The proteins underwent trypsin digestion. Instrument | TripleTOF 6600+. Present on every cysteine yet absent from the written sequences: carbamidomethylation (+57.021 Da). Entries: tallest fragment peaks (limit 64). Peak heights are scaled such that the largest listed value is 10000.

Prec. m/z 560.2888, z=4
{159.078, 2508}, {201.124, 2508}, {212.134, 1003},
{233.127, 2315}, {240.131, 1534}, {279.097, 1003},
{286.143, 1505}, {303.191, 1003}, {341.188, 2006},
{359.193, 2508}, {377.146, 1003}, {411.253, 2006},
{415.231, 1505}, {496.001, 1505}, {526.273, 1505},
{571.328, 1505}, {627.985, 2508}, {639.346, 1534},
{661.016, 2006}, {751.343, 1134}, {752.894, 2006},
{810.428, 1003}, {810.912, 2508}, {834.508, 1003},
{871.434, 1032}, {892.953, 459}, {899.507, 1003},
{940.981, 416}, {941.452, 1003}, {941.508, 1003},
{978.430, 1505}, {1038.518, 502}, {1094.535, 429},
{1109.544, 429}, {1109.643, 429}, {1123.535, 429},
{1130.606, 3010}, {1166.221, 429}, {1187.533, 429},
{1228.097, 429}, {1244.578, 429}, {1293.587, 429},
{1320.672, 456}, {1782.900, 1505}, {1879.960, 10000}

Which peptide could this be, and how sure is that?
{"GTVTPYDFNLPEHKLDHVR": 0.99}

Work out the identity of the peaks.
159.078: b2+
201.124: int. TV
240.131: b3-H2O+
279.097: int. YD
341.188: b4-H2O+
359.193: b4+
377.146: int. DFN
411.253: y3+
415.231: y10+++
496.001: y16++++
526.273: y4+
639.346: y5+
752.894: y12++
810.428: y13++
978.430: b9-NH3+
1130.606: y9+
1782.900: y14+
1879.960: y15+